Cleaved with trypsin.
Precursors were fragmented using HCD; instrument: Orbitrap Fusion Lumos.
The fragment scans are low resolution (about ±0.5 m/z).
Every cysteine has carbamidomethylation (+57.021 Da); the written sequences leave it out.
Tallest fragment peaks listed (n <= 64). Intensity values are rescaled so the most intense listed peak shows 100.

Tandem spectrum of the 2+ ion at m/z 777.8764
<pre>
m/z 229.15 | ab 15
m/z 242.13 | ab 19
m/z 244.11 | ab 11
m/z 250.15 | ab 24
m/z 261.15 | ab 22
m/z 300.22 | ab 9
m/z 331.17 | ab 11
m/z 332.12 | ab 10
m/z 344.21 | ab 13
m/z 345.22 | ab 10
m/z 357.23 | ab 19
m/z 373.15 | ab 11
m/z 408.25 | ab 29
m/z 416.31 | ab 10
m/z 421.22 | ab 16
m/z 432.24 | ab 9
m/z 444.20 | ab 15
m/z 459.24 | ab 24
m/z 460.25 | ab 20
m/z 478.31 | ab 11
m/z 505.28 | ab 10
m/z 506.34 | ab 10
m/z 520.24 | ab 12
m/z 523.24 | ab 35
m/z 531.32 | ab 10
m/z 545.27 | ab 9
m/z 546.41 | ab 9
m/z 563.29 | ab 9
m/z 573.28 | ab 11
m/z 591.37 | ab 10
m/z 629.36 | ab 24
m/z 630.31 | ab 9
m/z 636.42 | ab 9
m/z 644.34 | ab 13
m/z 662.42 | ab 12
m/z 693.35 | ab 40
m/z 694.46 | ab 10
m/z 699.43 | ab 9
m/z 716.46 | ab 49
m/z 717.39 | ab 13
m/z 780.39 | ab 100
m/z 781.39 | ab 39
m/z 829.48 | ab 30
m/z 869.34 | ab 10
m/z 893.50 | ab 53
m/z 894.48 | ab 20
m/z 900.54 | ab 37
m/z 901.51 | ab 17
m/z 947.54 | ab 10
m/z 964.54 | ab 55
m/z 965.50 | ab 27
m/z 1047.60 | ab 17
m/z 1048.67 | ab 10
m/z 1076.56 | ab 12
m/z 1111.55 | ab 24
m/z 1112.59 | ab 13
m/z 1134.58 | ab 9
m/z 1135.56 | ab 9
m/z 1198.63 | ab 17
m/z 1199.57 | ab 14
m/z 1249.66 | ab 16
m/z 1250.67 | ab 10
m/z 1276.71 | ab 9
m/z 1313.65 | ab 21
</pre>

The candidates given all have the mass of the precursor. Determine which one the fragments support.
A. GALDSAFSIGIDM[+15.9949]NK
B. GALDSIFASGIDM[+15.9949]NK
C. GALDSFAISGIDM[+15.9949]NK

C
Matching the b and y ions to the spectrum gives 13 for A, 12 for B and 16 for C.

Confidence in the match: 99%
Interpreted peaks: 261.15 y2, 408.25 y3, 523.24 y4, 636.42 y5, 693.35 y6, 780.39 y7, 893.50 y8, 964.54 y9, 1111.55 y10, 1198.63 y11, 1313.65 y12, 242.13 b3, 357.23 b4, 444.20 b5, 591.37 b6, 662.42 b7, 244.11 y2-17, 505.28 y4-18, 573.28 b6-18, 644.34 b7-18, 1276.71 b13-18, 416.31 a5, 563.29 a6, 694.46 y6 M+1, 781.39 y7 M+1, 894.48 y8 M+1, 965.50 y9 M+1, 1112.59 y10 M+1, 1199.57 y11 M+1